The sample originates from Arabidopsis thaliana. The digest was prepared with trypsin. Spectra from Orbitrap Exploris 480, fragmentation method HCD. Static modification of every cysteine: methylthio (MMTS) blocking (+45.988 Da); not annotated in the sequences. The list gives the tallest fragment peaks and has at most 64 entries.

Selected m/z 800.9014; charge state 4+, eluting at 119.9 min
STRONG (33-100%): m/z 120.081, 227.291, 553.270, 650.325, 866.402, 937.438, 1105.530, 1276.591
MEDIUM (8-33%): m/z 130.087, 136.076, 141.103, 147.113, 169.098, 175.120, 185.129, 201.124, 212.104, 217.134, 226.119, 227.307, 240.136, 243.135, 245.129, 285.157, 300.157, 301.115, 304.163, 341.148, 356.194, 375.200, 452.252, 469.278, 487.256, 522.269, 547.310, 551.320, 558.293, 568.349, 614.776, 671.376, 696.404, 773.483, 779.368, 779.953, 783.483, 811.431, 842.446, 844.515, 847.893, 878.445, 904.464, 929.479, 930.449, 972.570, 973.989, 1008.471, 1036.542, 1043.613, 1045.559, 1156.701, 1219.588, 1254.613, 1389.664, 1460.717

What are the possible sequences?
1) LGNALVQDPQMSPFLEALGNPAASEQFAER - 99%

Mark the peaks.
[(175.12, "y1 +R"), (304.16, "y2 +E"), (375.20, "y3 +A"), (522.27, "y4 +F"), (650.33, "y5 +Q"), (779.37, "y6 +E"), (866.40, "y7 +S"), (937.44, "y8 +A"), (1008.47, "y9 +A"), (1105.53, "y10 +P"), (553.27, "y10²⁺"), (1219.59, "y11 +N"), (1276.59, "y12 +G"), (1389.66, "y13 +L"), (1460.72, "y14 +A"), (973.99, "y18²⁺"), (285.16, "b3 +LGN"), (356.19, "b4 +A"), (469.28, "b5 +L"), (568.35, "b6 +V"), (696.40, "b7 +Q"), (811.43, "b8 +D"), (1036.54, "b10 +PQ"), (1254.61, "b12 +MS"), (452.25, "b5-NH3"), (551.32, "b6-NH3"), (141.10, "internal-PA-CO"), (169.10, "internal-PA"), (185.13, "internal-AL"), (212.10, "internal-NP"), (217.13, "internal-PF-CO"), (226.12, "internal-PQ"), (240.14, "internal-PAA"), (243.14, "internal-LE"), (245.13, "internal-PF"), (341.15, "internal-QDP"), (487.26, "internal-PFLE"), (558.29, "internal-PFLEA"), (671.38, "internal-PFLEAL"), (120.08, "imm(F)")]

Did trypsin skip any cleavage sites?
Zero.